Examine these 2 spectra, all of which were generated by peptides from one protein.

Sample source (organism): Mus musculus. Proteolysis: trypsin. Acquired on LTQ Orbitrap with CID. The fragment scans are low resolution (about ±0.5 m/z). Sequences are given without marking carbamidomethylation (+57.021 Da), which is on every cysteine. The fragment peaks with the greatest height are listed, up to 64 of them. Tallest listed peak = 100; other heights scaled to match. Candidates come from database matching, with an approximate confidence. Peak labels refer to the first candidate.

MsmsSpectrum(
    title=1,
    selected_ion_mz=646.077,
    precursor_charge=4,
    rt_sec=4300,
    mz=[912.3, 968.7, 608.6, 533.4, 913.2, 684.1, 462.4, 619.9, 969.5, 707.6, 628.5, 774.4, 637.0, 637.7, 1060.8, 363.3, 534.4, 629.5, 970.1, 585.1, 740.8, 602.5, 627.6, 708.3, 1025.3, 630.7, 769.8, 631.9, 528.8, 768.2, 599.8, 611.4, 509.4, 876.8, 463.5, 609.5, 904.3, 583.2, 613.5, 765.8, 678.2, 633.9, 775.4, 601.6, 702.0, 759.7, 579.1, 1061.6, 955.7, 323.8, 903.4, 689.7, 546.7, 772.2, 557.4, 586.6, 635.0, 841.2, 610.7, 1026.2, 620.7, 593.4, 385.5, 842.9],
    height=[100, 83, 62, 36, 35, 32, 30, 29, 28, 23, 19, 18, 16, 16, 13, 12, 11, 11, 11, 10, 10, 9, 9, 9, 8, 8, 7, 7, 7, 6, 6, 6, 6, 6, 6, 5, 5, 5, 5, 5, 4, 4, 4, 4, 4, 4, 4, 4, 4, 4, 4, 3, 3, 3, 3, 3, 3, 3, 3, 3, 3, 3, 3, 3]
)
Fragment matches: 363.3 y3 +TSR; 462.4 y4 +V; 533.4 y5 +A; 323.8 y6^2 +L; 613.5 y12^2; 585.1 b16^3; 912.3 b17^2 +A; 608.6 b17^3; 968.7 b18^2 +I; 684.1 b19^3 +L; 774.4 b22^3 +AVT; 628.5 y6-18; 707.6 y20^3 or b20^3; 1060.8 b20^2 or y20^2; 463.5 y4 iso1; 534.4 y5 iso1
Proposed sequence: CDADGLHSLSYHPALNAILAVTSR
Reliability: 99%
Could also be: none found

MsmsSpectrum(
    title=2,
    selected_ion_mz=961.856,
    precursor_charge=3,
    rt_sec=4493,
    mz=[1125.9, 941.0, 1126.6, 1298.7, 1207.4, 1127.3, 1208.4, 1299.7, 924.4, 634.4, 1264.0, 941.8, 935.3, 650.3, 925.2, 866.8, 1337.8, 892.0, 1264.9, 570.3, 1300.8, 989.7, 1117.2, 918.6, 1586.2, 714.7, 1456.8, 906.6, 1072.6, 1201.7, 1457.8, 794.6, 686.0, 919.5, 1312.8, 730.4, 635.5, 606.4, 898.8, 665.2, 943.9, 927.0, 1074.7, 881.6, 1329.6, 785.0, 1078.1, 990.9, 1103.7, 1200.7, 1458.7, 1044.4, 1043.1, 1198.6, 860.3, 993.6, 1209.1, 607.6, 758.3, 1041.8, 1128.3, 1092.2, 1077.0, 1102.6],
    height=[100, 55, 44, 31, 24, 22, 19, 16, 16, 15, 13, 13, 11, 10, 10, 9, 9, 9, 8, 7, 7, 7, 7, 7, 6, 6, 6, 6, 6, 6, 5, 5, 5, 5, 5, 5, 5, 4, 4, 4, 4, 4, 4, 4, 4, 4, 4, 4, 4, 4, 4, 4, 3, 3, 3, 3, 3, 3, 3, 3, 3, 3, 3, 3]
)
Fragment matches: 730.4 y6; 918.6 y8 +ST; 989.7 y9 +A; 1102.6 y10 +I; 1201.7 y11 +V; 1298.7 y12 +P; 650.3 y12^2; 1456.8 y14 +SA; 906.6 y17^2 +QQV; 1125.9 y21^2; 1207.4 y22^2 +Y; 1264.0 y23^2 +L; 924.4 y25^3 +PM(ox); 634.4 b5; 1072.6 b9; 1200.7 b10 +Q; 892.0 b16^2 or y24^3; 635.5 b5 iso1; 919.5 y8 iso1; 1299.7 y12 iso1; 1457.8 y14 iso1
Proposed sequence: LPM(ox)LYPEVIQQVSAPVIASTTQEKPK
Reliability: 99%
Could also be: none found

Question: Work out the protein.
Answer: Dual E2 ubiquitin-conjugating enzyme/E3 ubiquitin-protein ligase BIRC6 (Birc6, O88738).